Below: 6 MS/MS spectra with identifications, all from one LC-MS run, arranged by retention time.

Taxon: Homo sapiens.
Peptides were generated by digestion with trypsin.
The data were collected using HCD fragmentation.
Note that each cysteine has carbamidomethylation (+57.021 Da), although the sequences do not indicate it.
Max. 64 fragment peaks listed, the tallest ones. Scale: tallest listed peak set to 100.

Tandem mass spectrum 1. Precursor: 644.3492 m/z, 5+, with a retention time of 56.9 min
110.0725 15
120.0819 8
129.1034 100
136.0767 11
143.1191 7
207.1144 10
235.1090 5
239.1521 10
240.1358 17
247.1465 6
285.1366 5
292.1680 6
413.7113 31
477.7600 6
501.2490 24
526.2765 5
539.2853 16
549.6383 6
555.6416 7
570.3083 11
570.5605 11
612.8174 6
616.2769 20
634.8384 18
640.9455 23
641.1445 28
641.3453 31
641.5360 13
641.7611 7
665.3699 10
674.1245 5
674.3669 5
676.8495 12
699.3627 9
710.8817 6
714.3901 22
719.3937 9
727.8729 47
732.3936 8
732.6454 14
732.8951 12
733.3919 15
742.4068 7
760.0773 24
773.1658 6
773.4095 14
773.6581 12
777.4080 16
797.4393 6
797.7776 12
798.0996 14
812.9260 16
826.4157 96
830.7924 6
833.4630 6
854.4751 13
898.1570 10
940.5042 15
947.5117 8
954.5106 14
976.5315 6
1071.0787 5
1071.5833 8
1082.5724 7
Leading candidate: KYSFMAVIHFAGLKAVGESVQKPLDYYR - 99%
Calculated mass: 3216.6794 Da; Neutral mass: 3216.710 Da
Assignments:
110.0725 15 imm(H)
120.0819 8 imm(F)
129.1034 100 unknown
136.0767 11 imm(Y)
143.1191 7 unknown
207.1144 10 internal SF-CO
235.1090 5 internal SF
239.1521 10 unknown
240.1358 17 unknown
247.1465 6 unknown
285.1366 5 internal HF
292.1680 6 b2
413.7113 31 y6++
477.7600 6 y7++
501.2490 24 y3
526.2765 5 unknown
539.2853 16 b9++
549.6383 6 unknown
555.6416 7 b15+++
570.3083 11 unknown
570.5605 11 unknown
612.8174 6 b10++
616.2769 20 y4
634.8384 18 y10++
640.9455 23 parent-NH3^5
641.1445 28 parent-NH3^5 13C
641.3453 31 parent-NH3^5 13C2
641.5360 13 unknown
641.7611 7 unknown
665.3699 10 y18+++
674.1245 5 unknown
674.3669 5 unknown
676.8495 12 b12++
699.3627 9 y11++
710.8817 6 unknown
714.3901 22 y19+++
719.3937 9 unknown
727.8729 47 y12++
732.3936 8 unknown
732.6454 14 unknown
732.8951 12 unknown
733.3919 15 b13++
742.4068 7 unknown
760.0773 24 y20+++
773.1658 6 unknown
773.4095 14 unknown
773.6581 12 unknown
777.4080 16 y13++
797.4393 6 b14++
797.7776 12 y21+++
798.0996 14 b22+++
812.9260 16 y14++
826.4157 96 y6
830.7924 6 y22+++
833.4630 6 unknown
854.4751 13 y23+++
898.1570 10 y24+++
940.5042 15 b8
947.5117 8 unknown
954.5106 14 y7
976.5315 6 unknown
1071.0787 5 y19++
1071.5833 8 y19++ 13C
1082.5724 7 y8

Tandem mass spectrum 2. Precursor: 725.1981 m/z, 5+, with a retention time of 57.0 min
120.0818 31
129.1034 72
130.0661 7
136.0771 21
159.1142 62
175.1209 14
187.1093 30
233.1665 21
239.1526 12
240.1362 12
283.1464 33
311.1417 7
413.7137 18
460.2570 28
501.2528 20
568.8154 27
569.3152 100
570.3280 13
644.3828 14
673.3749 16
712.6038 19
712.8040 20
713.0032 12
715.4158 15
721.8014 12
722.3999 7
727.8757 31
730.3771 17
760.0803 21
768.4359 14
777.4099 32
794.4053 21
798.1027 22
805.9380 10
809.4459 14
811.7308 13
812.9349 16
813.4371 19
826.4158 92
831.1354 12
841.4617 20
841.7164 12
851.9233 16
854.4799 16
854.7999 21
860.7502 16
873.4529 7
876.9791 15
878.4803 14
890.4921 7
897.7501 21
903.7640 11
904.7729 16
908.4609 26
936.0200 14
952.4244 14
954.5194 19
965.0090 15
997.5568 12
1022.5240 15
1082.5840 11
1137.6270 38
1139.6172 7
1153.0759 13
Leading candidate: LFKKYSFM(ox)AVIHFAGLKAVGESVQKPLDYYR - 90%
Calculated mass: 3620.9218 Da; Neutral mass: 3620.954 Da
Assignments:
120.0818 31 imm(F)
129.1034 72 unknown
130.0661 7 unknown
136.0771 21 imm(Y)
159.1142 62 unknown
175.1209 14 y1
187.1093 30 unknown
233.1665 21 a2
239.1526 12 unknown
240.1362 12 unknown
283.1464 33 unknown
311.1417 7 unknown
413.7137 18 y6++
460.2570 28 unknown
501.2528 20 y3
568.8154 27 unknown
569.3152 100 unknown
570.3280 13 unknown
644.3828 14 unknown
673.3749 16 unknown
712.6038 19 unknown
712.8040 20 unknown
713.0032 12 unknown
715.4158 15 unknown
721.8014 12 parent-NH3^5
722.3999 7 unknown
727.8757 31 y12++
730.3771 17 unknown
760.0803 21 y20+++
768.4359 14 unknown
777.4099 32 y13++
794.4053 21 unknown
798.1027 22 unknown
805.9380 10 b13-H2O++
809.4459 14 unknown
811.7308 13 unknown
812.9349 16 y14++
813.4371 19 y14++ 13C
826.4158 92 y6
831.1354 12 unknown
841.4617 20 b14-H2O++
841.7164 12 unknown
851.9233 16 unknown
854.4799 16 y23+++
854.7999 21 unknown
860.7502 16 unknown
873.4529 7 unknown
876.9791 15 y15++
878.4803 14 unknown
890.4921 7 unknown
897.7501 21 unknown
903.7640 11 unknown
904.7729 16 unknown
908.4609 26 unknown
936.0200 14 unknown
952.4244 14 unknown
954.5194 19 y7
965.0090 15 unknown
997.5568 12 y18++
1022.5240 15 unknown
1082.5840 11 y8
1137.6270 38 unknown
1139.6172 7 y20++
1153.0759 13 unknown

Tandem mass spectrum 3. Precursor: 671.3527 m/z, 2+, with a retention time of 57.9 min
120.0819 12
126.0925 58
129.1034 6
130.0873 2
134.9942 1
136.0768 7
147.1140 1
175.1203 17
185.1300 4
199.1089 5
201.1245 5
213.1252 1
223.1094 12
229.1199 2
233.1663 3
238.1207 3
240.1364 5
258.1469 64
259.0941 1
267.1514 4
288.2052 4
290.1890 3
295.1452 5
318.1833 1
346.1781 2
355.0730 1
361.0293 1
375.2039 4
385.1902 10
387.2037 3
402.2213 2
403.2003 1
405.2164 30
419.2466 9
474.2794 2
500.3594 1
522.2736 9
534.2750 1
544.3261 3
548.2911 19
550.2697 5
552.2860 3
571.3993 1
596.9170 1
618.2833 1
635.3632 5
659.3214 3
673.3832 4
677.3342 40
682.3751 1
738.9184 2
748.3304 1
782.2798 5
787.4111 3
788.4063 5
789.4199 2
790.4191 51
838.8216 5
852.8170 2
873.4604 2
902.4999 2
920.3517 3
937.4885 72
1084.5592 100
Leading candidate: (ac)-SKFFIEEMIR - 98%
Calculated mass: 1340.6799 Da; Neutral mass: 1340.691 Da
Assignments:
120.0819 12 imm(F)
126.0925 58 unknown
129.1034 6 unknown
130.0873 2 unknown
134.9942 1 unknown
136.0768 7 unknown
147.1140 1 unknown
175.1203 17 y1
185.1300 4 unknown
199.1089 5 unknown
201.1245 5 unknown
213.1252 1 unknown
223.1094 12 unknown
229.1199 2 unknown
233.1663 3 unknown
238.1207 3 unknown
240.1364 5 b2-H2O
258.1469 64 b2
259.0941 1 internal EE
267.1514 4 internal FF-CO
288.2052 4 y2
290.1890 3 unknown
295.1452 5 internal FF
318.1833 1 unknown
346.1781 2 unknown
355.0730 1 unknown
361.0293 1 unknown
375.2039 4 unknown
385.1902 10 unknown
387.2037 3 b3-H2O
402.2213 2 y3-NH3
403.2003 1 unknown
405.2164 30 b3
419.2466 9 y3
474.2794 2 unknown
500.3594 1 unknown
522.2736 9 unknown
534.2750 1 b4-H2O
544.3261 3 unknown
548.2911 19 y4
550.2697 5 unknown
552.2860 3 b4
571.3993 1 unknown
596.9170 1 unknown
618.2833 1 unknown
635.3632 5 unknown
659.3214 3 y5-H2O
673.3832 4 unknown
677.3342 40 y5
682.3751 1 unknown
738.9184 2 unknown
748.3304 1 unknown
782.2798 5 unknown
787.4111 3 unknown
788.4063 5 unknown
789.4199 2 unknown
790.4191 51 y6
838.8216 5 unknown
852.8170 2 unknown
873.4604 2 unknown
902.4999 2 unknown
920.3517 3 unknown
937.4885 72 y7
1084.5592 100 y8

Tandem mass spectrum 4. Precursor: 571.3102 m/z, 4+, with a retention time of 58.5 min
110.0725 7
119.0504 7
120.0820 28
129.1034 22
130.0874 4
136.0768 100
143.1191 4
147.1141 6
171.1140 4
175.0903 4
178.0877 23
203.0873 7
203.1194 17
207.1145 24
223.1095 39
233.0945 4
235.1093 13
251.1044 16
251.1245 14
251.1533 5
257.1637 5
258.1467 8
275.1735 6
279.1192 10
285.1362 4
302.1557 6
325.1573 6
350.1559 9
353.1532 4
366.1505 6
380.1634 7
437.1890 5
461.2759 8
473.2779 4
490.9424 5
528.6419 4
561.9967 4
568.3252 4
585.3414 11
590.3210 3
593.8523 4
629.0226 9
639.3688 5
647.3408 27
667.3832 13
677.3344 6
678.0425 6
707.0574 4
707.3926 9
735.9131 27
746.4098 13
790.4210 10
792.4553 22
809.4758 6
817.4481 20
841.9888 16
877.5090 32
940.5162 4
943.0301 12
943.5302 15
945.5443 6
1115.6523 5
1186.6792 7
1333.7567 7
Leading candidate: YSFMAVIHFAGLKAVGESVQK - 99%
Calculated mass: 2281.1929 Da; Neutral mass: 2281.212 Da
Assignments:
110.0725 7 imm(H)
119.0504 7 unknown
120.0820 28 imm(F)
129.1034 22 y1-H2O
130.0874 4 y1-NH3
136.0768 100 imm(Y)
143.1191 4 internal AV-CO
147.1141 6 y1
171.1140 4 internal AV
175.0903 4 internal MA-CO
178.0877 23 unknown
203.0873 7 internal MA
203.1194 17 unknown
207.1145 24 internal SF-CO
223.1095 39 a2
233.0945 4 b2-H2O
235.1093 13 internal SF
251.1044 16 b2
251.1245 14 internal FM-CO
251.1533 5 internal IH
257.1637 5 y2-H2O
258.1467 8 y2-NH3
275.1735 6 y2
279.1192 10 internal FM
285.1362 4 internal HF
302.1557 6 internal MAV
325.1573 6 unknown
350.1559 9 internal FMA
353.1532 4 unknown
366.1505 6 internal SFM
380.1634 7 b3-H2O
437.1890 5 internal SFMA
461.2759 8 y4
473.2779 4 y9++
490.9424 5 y14+++
528.6419 4 y15+++
561.9967 4 unknown
568.3252 4 unknown
585.3414 11 y17+++
590.3210 3 y5
593.8523 4 y12++
629.0226 9 y18+++
639.3688 5 unknown
647.3408 27 y6
667.3832 13 y13++
677.3344 6 unknown
678.0425 6 y19+++
707.0574 4 y20+++
707.3926 9 y20+++ 13C
735.9131 27 y14++
746.4098 13 y7
790.4210 10 unknown
792.4553 22 y15++
809.4758 6 unknown
817.4481 20 y8
841.9888 16 y16++
877.5090 32 y17++
940.5162 4 unknown
943.0301 12 y18++
943.5302 15 y18++ 13C
945.5443 6 y9
1115.6523 5 y11
1186.6792 7 y12
1333.7567 7 y13

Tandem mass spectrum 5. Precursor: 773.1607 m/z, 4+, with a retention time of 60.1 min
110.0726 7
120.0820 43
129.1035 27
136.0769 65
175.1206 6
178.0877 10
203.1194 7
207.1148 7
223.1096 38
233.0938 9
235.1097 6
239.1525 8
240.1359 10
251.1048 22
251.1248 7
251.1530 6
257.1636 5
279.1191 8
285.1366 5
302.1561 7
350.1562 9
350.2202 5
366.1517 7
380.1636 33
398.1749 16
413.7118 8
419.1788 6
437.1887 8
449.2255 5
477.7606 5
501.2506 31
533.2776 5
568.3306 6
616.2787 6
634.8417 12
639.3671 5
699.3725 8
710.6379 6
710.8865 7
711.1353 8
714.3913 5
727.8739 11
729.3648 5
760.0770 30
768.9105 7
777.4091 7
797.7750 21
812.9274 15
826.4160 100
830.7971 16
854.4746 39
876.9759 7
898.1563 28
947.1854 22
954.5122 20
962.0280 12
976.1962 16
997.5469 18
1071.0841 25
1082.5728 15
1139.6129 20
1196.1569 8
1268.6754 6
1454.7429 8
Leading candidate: YSFMAVIHFAGLKAVGESVQKPLDYYR - 99%
Calculated mass: 3088.5844 Da; Neutral mass: 3088.614 Da
Assignments:
110.0726 7 imm(H)
120.0820 43 imm(F)
129.1035 27 unknown
136.0769 65 imm(Y)
175.1206 6 y1
178.0877 10 unknown
203.1194 7 unknown
207.1148 7 internal SF-CO
223.1096 38 a2
233.0938 9 b2-H2O
235.1097 6 internal SF
239.1525 8 unknown
240.1359 10 unknown
251.1048 22 b2
251.1248 7 internal FM-CO
251.1530 6 internal IH
257.1636 5 internal QK
279.1191 8 internal FM
285.1366 5 internal HF
302.1561 7 internal MAV
350.1562 9 internal FMA
350.2202 5 internal VIH
366.1517 7 internal SFM
380.1636 33 b3-H2O
398.1749 16 b3
413.7118 8 y6++
419.1788 6 unknown
437.1887 8 internal SFMA
449.2255 5 internal FMAV
477.7606 5 y7++
501.2506 31 y3
533.2776 5 y8-NH3++
568.3306 6 unknown
616.2787 6 y4
634.8417 12 y10++
639.3671 5 unknown
699.3725 8 unknown
710.6379 6 y25++++
710.8865 7 y25++++ 13C
711.1353 8 y25++++ 13C2
714.3913 5 y19+++
727.8739 11 y12++
729.3648 5 y5
760.0770 30 y20+++
768.9105 7 b14++
777.4091 7 y13++
797.7750 21 y21+++
812.9274 15 y14++
826.4160 100 y6
830.7971 16 y22+++
854.4746 39 y23+++
876.9759 7 y15++
898.1563 28 y24+++
947.1854 22 y25+++
954.5122 20 y7
962.0280 12 y17++
976.1962 16 y26+++
997.5469 18 y18++
1071.0841 25 y19++
1082.5728 15 y8
1139.6129 20 y20++
1196.1569 8 y21++
1268.6754 6 y10
1454.7429 8 y12

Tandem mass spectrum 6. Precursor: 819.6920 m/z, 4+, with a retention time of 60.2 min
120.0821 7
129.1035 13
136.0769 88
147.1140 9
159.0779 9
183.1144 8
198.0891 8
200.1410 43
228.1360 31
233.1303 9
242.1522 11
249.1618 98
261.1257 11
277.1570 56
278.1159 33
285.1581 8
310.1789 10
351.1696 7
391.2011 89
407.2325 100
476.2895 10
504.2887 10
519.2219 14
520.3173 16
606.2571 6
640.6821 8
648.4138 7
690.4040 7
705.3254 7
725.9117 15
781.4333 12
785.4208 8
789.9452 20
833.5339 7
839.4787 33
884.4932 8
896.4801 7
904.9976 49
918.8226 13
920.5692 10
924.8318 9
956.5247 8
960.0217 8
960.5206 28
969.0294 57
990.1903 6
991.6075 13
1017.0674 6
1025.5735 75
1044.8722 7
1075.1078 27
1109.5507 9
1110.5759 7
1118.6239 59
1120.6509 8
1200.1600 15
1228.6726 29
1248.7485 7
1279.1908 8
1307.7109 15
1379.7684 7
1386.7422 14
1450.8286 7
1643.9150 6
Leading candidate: IYNLGTGTGYSVLQMVQAMEKASGKKIPYK - 99%
Calculated mass: 3274.7094 Da; Neutral mass: 3274.739 Da
Assignments:
120.0821 7 unknown
129.1035 13 y1-H2O
136.0769 88 imm(Y)
147.1140 9 y1
159.0779 9 internal GT
183.1144 8 unknown
198.0891 8 unknown
200.1410 43 internal KA
228.1360 31 internal NL
233.1303 9 internal PY-CO
242.1522 11 internal LQ
249.1618 98 a2
261.1257 11 internal PY
277.1570 56 b2
278.1159 33 internal YN
285.1581 8 internal NLG
310.1789 10 y2
351.1696 7 unknown
391.2011 89 b3
407.2325 100 y3
476.2895 10 a4
504.2887 10 b4
519.2219 14 unknown
520.3173 16 y4
606.2571 6 unknown
640.6821 8 unknown
648.4138 7 y5
690.4040 7 y12++
705.3254 7 unknown
725.9117 15 y13++
781.4333 12 y14-NH3++
785.4208 8 unknown
789.9452 20 y14++
833.5339 7 y7
839.4787 33 y15++
884.4932 8 unknown
896.4801 7 y16-NH3++
904.9976 49 y16++
918.8226 13 unknown
920.5692 10 y8
924.8318 9 y26+++
956.5247 8 unknown
960.0217 8 y17-H2O++
960.5206 28 y17-NH3++
969.0294 57 y17++
990.1903 6 unknown
991.6075 13 y9
1017.0674 6 y18-NH3++
1025.5735 75 y18++
1044.8722 7 unknown
1075.1078 27 y19++
1109.5507 9 unknown
1110.5759 7 unknown
1118.6239 59 y20++
1120.6509 8 unknown
1200.1600 15 y21++
1228.6726 29 y22++
1248.7485 7 y11
1279.1908 8 y23++
1307.7109 15 y24++
1379.7684 7 y12
1386.7422 14 y26++
1450.8286 7 y13
1643.9150 6 unknown